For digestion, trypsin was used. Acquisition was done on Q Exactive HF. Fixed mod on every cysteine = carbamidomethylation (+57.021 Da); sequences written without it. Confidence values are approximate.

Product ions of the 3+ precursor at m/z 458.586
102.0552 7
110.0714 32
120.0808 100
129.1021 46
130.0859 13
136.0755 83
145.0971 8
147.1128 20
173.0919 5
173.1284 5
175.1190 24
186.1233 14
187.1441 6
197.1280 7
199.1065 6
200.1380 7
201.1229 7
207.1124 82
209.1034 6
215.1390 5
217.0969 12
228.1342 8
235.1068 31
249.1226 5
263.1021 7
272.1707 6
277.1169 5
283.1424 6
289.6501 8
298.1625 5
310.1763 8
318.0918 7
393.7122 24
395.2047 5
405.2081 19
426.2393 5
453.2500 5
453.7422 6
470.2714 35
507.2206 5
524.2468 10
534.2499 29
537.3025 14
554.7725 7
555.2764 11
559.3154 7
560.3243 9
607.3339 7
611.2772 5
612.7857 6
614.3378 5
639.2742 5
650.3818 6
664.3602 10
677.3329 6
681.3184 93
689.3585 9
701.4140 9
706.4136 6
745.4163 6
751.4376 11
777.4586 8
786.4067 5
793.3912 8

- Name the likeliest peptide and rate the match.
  {"KEHEVTINLYK": "high, 99%"}

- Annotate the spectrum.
  102.0552 is imm. E; 110.0714 is imm. H; 129.1021 is y1-H2O; 130.0859 is y1-NH3; 136.0755 is imm. Y; 147.1128 is y1; 310.1763 is y2; 395.2047 is b3; 507.2206 is b4-NH3; 524.2468 is b4; 537.3025 is y4; 650.3818 is y5; 751.4376 is y6

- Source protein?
  CS domain-containing protein (100114871, A0A7M7QHC0), residues 54 to 64.

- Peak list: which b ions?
  b3 and b4.

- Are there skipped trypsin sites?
  1, located after K1.

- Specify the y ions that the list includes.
  y1, y2, y4, y5 and y6.